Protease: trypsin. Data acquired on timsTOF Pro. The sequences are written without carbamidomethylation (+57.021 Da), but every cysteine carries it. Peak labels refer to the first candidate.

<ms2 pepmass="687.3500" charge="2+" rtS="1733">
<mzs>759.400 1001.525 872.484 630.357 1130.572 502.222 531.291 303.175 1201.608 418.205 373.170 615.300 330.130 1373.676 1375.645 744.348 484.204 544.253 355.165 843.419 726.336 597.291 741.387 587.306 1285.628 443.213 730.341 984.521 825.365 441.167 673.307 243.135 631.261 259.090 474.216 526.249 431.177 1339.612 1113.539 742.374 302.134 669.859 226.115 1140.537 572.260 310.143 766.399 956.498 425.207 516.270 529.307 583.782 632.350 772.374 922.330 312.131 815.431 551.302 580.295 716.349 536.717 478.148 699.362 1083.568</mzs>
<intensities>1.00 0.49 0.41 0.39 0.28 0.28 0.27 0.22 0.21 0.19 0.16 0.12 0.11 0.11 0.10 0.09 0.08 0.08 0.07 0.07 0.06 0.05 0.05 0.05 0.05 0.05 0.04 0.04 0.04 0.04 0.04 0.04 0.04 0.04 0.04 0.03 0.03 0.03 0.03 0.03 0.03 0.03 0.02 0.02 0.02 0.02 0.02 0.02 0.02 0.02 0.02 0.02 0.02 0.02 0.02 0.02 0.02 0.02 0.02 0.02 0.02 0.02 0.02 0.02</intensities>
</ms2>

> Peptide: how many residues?
Its length is 12 residues.

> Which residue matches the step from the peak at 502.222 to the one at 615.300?
Gap: 113.078 | Match: leucine or isoleucine (L/I) | Residue mass: 113.084

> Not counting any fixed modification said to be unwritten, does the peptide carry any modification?
No, nothing to report.

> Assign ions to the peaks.
303.175 = y2, 418.205 = y3, 531.291 = y4, 630.357 = y5, 759.400 = y6, 872.484 = y7, 1001.525 = y8, 1130.572 = y9, 1201.608 = y10, 373.170 = b4, 502.222 = b5, 615.300 = b6, 744.348 = b7, 843.419 = b8, 956.498 = b9, 741.387 = y6-H2O, 742.374 = y6-NH3, 1113.539 = y9-NH3, 1285.628 = y11-NH3, 226.115 = b3-H2O, 355.165 = b4-H2O, 484.204 = b5-H2O, 597.291 = b6-H2O, 726.336 = b7-H2O, 587.306 = a6, 716.349 = a7, 243.135 = internal-EI, 302.134 = internal-TAE, 330.130 = internal-AEE, 431.177 = internal-TAEE, 443.213 = internal-AEEI

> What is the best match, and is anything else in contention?
ATAEEIEVIDQR
ID confidence: 99%

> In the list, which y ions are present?
y2, y3, y4, y5, y6, y7, y8, y9 and y10.